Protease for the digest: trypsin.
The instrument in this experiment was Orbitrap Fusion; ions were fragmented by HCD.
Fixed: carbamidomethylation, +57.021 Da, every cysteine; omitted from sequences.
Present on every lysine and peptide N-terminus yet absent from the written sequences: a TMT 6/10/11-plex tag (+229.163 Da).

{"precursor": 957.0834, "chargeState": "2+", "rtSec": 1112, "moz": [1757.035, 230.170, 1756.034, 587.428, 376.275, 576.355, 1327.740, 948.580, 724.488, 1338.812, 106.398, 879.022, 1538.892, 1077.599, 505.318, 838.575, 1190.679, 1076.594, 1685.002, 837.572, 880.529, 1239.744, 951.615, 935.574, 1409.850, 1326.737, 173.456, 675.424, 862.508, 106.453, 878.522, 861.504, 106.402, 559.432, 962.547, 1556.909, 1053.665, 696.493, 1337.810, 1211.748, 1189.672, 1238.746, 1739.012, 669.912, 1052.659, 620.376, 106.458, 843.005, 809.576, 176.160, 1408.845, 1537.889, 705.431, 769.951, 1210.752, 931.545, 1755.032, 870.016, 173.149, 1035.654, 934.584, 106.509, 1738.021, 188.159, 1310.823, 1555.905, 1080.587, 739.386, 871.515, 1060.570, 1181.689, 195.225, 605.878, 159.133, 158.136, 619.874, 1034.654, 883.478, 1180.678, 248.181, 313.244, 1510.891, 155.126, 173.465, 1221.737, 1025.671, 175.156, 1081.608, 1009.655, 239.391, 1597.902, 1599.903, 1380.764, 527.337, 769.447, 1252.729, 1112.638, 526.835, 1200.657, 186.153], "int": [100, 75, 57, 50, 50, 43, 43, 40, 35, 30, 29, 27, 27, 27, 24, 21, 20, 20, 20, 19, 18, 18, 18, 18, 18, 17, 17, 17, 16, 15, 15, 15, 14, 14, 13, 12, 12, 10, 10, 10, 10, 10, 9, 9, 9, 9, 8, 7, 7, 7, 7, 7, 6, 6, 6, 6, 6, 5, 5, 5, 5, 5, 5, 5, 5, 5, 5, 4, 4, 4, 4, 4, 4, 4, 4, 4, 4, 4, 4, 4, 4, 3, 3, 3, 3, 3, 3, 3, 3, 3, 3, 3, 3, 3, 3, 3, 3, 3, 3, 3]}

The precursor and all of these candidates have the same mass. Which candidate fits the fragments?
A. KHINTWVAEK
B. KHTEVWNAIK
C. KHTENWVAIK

A, sequence KHINTWVAEK. Ion matches (b and y): 21 for A, 10 for B and 7 for C.

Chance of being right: 99%
Peak identities: tag ion = 230.170, y1 = 376.275, y2 = 505.318, b5++ = 526.835, b5++ iso1 = 527.337, a1 = 559.432, y3 = 576.355, b1 = 587.428, b6++ = 619.874, y4 = 675.424, a2 = 696.493, b2 = 724.488, b9++ = 769.447, a3 = 809.576, b3 = 837.572, b3 iso1 = 838.575, y5 = 861.504, b4-NH3 = 934.584, b4 = 951.615, y6 = 962.547, b5-H2O = 1034.654, b5 = 1052.659, y7 = 1076.594, y8 = 1189.672, a6 = 1210.752, b6 = 1238.746, y9 = 1326.737, b7 = 1337.810, b8 = 1408.845, b9 = 1537.889